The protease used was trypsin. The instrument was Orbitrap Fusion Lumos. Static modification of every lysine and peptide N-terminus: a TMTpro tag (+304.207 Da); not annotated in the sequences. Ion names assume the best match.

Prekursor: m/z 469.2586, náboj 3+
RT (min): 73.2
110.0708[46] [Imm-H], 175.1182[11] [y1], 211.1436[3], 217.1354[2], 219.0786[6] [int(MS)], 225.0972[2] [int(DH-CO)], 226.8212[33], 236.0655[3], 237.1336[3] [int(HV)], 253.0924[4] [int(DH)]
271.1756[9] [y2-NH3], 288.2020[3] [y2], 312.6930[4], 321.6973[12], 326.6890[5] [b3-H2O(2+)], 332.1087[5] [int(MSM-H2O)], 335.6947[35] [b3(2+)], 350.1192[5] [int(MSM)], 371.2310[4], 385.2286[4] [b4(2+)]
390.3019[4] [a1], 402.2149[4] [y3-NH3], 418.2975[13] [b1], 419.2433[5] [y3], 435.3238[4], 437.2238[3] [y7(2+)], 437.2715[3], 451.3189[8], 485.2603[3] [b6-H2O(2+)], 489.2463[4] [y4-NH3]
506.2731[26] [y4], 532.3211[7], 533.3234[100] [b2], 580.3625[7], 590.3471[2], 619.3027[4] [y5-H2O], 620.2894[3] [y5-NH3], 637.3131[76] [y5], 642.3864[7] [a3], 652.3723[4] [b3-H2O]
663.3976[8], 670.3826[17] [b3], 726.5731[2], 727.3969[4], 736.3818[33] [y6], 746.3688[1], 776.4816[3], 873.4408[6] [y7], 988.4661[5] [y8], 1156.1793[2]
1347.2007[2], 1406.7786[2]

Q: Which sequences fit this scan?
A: IDHVMSMLR, probability 99%

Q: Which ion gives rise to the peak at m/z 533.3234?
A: The annotation at m/z 533.3234 is b2, which stands for the first 2 residues (ID), charge 1+.

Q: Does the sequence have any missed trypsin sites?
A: None present.

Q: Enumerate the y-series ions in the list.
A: y1, y2, y3, y4, y5, y6, y7 and y8.

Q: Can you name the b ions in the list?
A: b1, b2, b3 and b4.